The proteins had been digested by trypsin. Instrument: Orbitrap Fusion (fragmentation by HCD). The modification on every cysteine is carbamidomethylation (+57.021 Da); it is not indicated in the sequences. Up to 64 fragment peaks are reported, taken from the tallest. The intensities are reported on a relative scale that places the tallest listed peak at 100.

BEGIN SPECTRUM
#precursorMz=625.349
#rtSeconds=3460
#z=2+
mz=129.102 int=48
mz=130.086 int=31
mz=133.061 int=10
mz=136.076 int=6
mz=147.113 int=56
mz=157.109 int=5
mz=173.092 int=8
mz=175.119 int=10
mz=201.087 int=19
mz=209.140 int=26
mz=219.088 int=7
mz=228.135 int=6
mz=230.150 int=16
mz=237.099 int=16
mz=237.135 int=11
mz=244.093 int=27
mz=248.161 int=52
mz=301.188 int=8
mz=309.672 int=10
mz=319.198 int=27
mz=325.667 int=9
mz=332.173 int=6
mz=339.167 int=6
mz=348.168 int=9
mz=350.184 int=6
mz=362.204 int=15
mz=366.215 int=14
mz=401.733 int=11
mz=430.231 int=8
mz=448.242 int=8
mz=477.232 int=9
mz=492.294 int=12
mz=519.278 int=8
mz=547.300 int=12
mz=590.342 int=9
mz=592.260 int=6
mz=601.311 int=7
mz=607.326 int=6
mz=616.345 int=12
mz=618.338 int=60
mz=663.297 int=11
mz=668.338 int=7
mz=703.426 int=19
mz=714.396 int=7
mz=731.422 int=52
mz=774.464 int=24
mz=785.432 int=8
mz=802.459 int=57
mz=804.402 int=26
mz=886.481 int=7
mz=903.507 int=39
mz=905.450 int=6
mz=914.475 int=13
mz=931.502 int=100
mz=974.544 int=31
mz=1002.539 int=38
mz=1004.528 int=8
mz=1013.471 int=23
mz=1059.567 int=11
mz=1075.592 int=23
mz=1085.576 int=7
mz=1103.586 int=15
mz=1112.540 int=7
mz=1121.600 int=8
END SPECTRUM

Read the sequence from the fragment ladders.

Taking the precursor at m/z 625.349 with its charge of 2+, we get a neutral mass of 1248.683 Da.

y ladder, starting at 19.018 for water plus a proton, read from the C-terminus:
y1 147.113: +128.095 = K
y2 248.161: +101.048 = T
y3 319.198: +71.037 = A
y4 448.242: +129.044 = E
y5 519.278: +71.036 = A
Interval from the last y ion to the full peptide (MH+): 730.41 = unidentified residues

Reading from the N-terminal end, the b series starts at a proton (1.007):
b? 547.300: +546.293 = unidentified residues
b? 618.338: +71.038 = A
b? 731.422: +113.084 = L/I
b? 802.459: +71.037 = A
b? 931.502: +129.043 = E
b? 1002.539: +71.037 = A
b? 1103.586: +101.047 = T
MH+ - H2O - last b ion: 128.09 = K

Reading, N- to C-terminus: (546.293 Da)ALAEATK (unresolved stretches are given as masses). Mass does not tell L from I, so L stands for either.

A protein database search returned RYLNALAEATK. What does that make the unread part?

Gap 546.293 -> RYLN (546.291)
Peptide mass: 1248.683 Da (calculated).

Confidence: very high
Assigned peaks:
- 129.102: y1-H2O
- 130.086: y1-NH3
- 136.076: Y immonium
- 147.113: y1
- 173.092: int AT
- 201.087: int AE
- 228.135: int LN
- 230.150: y2-H2O
- 248.161: y2
- 301.188: y3-H2O
- 309.672: b5(2+)
- 319.198: y3
- 366.215: b6(2+)
- 401.733: b7(2+)
- 430.231: y4-H2O
- 448.242: y4
- 519.278: y5
- 547.300: b4
- 590.342: a5
- 601.311: b5-NH3
- 616.345: precursor-H2O(2+)
- 618.338: b5
- 703.426: a6
- 714.396: b6-NH3
- 731.422: b6
- 774.464: a7
- 785.432: b7-NH3
- 802.459: b7
- 903.507: a8
- 914.475: b8-NH3
- 931.502: b8
- 974.544: a9
- 1002.539: b9
- 1075.592: a10
- 1085.576: b10-H2O
- 1103.586: b10
Probably co-isolated: HVYQDDIGFR [z=2] - y1 175.119, b2 237.135, y4 492.294, y5 607.326, y8 1013.471, y9 1112.540